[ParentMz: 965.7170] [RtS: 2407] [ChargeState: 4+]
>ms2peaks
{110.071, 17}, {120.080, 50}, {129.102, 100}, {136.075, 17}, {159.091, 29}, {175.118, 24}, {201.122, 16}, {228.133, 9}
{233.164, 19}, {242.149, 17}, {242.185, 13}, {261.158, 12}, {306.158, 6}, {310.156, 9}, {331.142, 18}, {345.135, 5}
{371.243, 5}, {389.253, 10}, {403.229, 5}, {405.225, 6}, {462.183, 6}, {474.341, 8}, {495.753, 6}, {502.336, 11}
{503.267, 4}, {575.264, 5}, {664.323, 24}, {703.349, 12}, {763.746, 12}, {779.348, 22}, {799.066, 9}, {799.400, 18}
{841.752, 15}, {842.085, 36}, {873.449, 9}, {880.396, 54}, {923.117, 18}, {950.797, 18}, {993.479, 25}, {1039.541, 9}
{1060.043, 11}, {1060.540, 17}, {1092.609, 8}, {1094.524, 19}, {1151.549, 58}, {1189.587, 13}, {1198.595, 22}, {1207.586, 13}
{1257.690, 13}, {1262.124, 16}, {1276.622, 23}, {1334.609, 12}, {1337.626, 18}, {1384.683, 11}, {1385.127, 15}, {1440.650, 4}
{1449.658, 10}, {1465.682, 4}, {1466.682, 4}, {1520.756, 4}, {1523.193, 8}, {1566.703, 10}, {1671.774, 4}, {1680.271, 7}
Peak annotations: 110.071 = immonium H | 120.080 = immonium F | 159.091 = immonium W | 175.118 = y1 | 201.122 = internal LS | 228.133 = internal IGG | 233.164 = internal LF-CO | 242.185 = b2 | 261.158 = internal LF | 306.158 = y2 | 371.243 = b3-H2O | 389.253 = b3 | 405.225 = y3 | 474.341 = a4 | 502.336 = b4 | 664.323 = y5 | 779.348 = y6 | 799.066 = b21+++ | 799.400 = b21+++ isotope | 841.752 = b22+++ | 842.085 = b22+++ isotope | 880.396 = y7 | 993.479 = y8 | 1060.043 = b19++ | 1060.540 = b19++ isotope | 1092.609 = b10 | 1094.524 = y9 | 1151.549 = y10 | 1189.587 = b21-NH3++ | 1262.124 = b22++ | 1337.626 = y11 | 1440.650 = y24-NH3++ | 1465.682 = y12 | 1466.682 = y12 isotope | 1520.756 = b14-H2O
Proposed peptides: {"KLFIGGLSFETTDESLRSHFEQWGTLTDC(+57.02)VVMR": "99%"}
Modifications: carbamidomethylation on C29 | Elemental formula: C171H263N45O53S2 | Monoisotopic mass: 3858.8709 Da | Mass error: -8.3 ppm | Cleavages seen: 16 of 32 | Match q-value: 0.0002 | Measured neutral mass: 3858.839 Da

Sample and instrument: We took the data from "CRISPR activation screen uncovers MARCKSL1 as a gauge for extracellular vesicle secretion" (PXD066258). Taxon: Homo sapiens. Proteins were digested with trypsin. Peptide fragmentation: HCD.